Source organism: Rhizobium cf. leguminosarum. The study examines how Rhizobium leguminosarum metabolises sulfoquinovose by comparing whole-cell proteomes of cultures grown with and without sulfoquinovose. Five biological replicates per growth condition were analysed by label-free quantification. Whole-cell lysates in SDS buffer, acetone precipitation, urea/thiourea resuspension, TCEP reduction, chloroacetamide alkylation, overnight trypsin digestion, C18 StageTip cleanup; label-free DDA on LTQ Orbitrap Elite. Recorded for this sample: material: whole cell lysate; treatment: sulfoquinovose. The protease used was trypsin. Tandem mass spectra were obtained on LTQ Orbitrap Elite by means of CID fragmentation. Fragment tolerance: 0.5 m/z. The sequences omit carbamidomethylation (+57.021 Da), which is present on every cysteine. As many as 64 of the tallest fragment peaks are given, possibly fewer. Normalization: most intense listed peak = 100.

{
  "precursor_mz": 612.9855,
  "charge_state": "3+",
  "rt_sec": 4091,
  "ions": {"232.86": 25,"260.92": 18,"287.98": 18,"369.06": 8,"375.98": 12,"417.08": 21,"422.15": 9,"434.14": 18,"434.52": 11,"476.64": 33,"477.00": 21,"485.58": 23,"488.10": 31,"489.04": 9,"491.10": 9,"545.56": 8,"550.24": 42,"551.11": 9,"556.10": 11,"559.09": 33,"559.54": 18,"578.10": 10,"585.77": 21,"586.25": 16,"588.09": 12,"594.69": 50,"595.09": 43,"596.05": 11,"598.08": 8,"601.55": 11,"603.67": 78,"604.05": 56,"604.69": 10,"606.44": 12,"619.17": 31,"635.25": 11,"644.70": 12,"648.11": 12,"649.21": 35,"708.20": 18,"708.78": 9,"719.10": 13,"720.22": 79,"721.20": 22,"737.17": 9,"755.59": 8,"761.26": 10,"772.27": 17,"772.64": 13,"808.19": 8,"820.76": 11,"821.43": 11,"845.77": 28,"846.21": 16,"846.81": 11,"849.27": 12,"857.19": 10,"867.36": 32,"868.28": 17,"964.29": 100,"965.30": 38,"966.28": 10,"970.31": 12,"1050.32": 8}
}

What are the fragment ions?
* 422.15 = y3
* 550.24 = y4
* 649.21 = y5
* 720.22 = y6
* 867.36 = y7
* 434.14 = y7^2+
* 491.10 = y8^2+
* 761.26 = y13^2+
* 588.09 = b5
* 857.19 = b8
* 970.31 = b9
* 485.58 = b9^2+
* 559.09 = b10^2+
* 594.69 = b11^2+
* 644.70 = b12^2+
* 708.20 = b13^2+
* 772.27 = b14^2+
* 845.77 = b15^2+
* 849.27 = y7-H2O
* 476.64 = b9-H2O^2+
* 551.11 = y4 isotope
* 721.20 = y6 isotope
* 868.28 = y7 isotope

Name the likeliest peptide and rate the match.
1) ANMRDPATLFAVQQFK: confident, 99%

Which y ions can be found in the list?
y3, y4, y5, y6, y7, y8 and y13.